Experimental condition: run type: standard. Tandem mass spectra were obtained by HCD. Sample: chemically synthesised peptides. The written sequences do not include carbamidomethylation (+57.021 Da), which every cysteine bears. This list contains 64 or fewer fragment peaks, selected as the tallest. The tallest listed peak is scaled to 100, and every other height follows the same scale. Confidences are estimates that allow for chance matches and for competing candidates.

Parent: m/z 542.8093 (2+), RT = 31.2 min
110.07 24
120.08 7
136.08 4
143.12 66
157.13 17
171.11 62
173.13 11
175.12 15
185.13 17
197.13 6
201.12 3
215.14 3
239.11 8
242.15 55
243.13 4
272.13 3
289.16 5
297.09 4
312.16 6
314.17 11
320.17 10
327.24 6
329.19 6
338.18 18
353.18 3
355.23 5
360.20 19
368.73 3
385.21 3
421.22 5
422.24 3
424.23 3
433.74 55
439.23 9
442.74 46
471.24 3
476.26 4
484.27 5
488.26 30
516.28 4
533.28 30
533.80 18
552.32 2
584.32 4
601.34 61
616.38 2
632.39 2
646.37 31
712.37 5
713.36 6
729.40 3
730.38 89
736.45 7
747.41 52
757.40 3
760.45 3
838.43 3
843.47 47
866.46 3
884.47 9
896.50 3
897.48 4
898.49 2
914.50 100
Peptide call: AVALELQANR (confidence 0.99)
Mods: none
Chemical formula: C46H81N15O15
Intensity explained: 61%
Neutral mass: 1083.604 Da
Assignments:
| m/z | ion |
|---|---|
| 175.12 | y1 |
| 289.16 | y2 |
| 360.20 | y3 |
| 488.26 | y4 |
| 601.34 | y5 |
| 730.38 | y6 |
| 843.47 | y7 |
| 422.24 | y7++ |
| 914.50 | y8 |
| 171.11 | b2 |
| 242.15 | b3 |
| 355.23 | b4 |
| 484.27 | b5 |
| 272.13 | y2-NH3 |
| 471.24 | y4-NH3 |
| 584.32 | y5-NH3 |
| 712.37 | y6-H2O |
| 713.36 | y6-NH3 |
| 896.50 | y8-H2O |
| 897.48 | y8-NH3 |
| 143.12 | a2 |
| 327.24 | a4 |
| 157.13 | internal AL-CO |
| 185.13 | internal AL |
| 215.14 | internal LE-CO |
| 243.13 | internal LE |
| 314.17 | internal ALE |
Likely also present: SIHTLGFPGR (2+, m/z 542.80): b2 201.12, y3 329.19, b3 338.18, b4 439.23, y4 476.26, y5 533.28, b5 552.32, y6 646.37, y7 747.41, y8 884.47